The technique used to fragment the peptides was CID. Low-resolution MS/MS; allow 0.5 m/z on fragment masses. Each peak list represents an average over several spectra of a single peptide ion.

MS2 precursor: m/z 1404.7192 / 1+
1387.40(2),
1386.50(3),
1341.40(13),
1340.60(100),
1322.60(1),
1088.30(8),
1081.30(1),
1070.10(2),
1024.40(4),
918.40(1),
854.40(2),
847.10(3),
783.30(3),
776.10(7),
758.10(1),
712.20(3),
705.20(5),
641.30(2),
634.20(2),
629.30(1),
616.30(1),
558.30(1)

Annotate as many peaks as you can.
b6 705.20

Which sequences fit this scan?
1) Q(-17.03)FVEM(+15.99)AAAQLGIK (prob. 99%)